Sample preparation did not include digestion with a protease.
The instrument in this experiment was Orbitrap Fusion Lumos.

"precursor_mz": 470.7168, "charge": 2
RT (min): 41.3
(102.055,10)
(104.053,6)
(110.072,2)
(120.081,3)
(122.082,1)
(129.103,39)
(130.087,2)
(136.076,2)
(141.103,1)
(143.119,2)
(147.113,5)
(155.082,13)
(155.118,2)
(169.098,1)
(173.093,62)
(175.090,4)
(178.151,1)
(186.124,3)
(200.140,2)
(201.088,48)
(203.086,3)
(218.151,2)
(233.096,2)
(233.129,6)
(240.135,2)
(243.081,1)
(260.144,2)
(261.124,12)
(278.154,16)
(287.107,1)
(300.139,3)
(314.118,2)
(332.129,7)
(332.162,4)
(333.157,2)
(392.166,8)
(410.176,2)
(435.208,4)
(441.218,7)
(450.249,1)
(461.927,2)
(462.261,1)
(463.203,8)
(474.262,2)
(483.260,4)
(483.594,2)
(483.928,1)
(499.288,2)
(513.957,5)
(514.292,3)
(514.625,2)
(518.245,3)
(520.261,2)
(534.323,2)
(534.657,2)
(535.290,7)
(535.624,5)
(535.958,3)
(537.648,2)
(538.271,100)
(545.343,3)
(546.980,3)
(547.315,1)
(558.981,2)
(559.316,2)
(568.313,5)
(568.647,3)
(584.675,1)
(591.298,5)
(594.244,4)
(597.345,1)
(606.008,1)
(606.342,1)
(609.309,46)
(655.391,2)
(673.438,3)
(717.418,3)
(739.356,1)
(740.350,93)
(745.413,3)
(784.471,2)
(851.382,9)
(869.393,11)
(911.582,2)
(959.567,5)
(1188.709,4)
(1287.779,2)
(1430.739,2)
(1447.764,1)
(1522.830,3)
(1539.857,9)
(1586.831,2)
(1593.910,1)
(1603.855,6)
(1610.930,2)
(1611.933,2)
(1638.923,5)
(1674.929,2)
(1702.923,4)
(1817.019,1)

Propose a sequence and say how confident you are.
AEMAPYMK [0.99]

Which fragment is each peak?
147.11: y(1) | 278.15: y(2) | 441.22: y(3) | 538.27: y(4) | 609.31: y(5) | 740.35: y(6) | 869.39: y(7) | 201.09: b(2) | 332.13: b(3) | 129.10: y(1)-H2O | 130.09: y(1)-NH3 | 260.14: y(2)-H2O | 261.12: y(2)-NH3 | 520.26: y(4)-H2O | 851.38: y(7)-H2O | 314.12: b(3)-H2O | 173.09: a(2) | 141.10: AP-CO internal | 169.10: AP internal | 175.09: MA-CO internal | 203.09: MA internal | 300.14: MAP internal | 332.16: APY internal | 392.17: PYM internal | 463.20: MAPY internal | 102.06: imm(E) | 104.05: imm(M) | 136.08: imm(Y)